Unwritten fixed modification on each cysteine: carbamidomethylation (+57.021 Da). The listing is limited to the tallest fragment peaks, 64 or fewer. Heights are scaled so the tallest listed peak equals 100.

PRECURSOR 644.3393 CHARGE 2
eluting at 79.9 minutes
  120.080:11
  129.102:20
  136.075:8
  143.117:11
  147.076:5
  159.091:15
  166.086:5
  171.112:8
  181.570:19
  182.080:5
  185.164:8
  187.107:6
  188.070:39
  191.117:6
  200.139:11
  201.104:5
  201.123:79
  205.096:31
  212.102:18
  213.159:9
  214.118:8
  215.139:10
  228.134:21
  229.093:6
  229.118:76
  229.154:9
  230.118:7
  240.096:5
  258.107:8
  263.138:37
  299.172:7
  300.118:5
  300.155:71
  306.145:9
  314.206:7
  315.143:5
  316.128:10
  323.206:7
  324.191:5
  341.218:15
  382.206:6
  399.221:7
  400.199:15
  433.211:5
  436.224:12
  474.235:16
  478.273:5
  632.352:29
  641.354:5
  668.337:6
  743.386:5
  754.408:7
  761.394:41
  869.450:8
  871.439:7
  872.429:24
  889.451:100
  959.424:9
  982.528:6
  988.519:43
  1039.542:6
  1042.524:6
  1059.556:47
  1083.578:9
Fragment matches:
  889.451 y(7)
  201.123 a(2)
  229.118 b(2)
  300.155 b(3)
  1059.556 y(9)
  988.519 y(8)
  761.394 y(6)
  205.096 y(1)
  632.352 y(5)
  872.429 y(7)-NH3
  228.134 int VQ
  159.091 immonium W
  436.224 y(7)-H2O++
  200.139 int VQ-CO
  143.117 int AV-CO
  215.139 int LT
  306.145 y(2)
  1083.578 b(10)
  258.107 int QE
  869.450 b(8)
  171.112 int AV
  871.439 y(7)-H2O
  399.221 b(4)
  299.172 int AVQ
  982.528 b(9)
  1042.524 y(9)-NH3
  743.386 y(6)-H2O
  240.096 int QE-H2O
First choice: DIAVQEGRLTW (99%)
Modifications: none; Monoisotopic mass: 1286.6619 Da; Precursor error: +1.7 ppm; Matched intensity: 66%; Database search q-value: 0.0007; Source protein: Exportin-7 (XPO7, Q9UIA9); Protein's organism: Homo sapiens

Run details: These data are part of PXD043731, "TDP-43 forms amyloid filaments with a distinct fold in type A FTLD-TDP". The sample analysed here came from Homo sapiens. Proteins were subjected to digestion with chymotrypsin. Measured on Orbitrap Eclipse (HCD).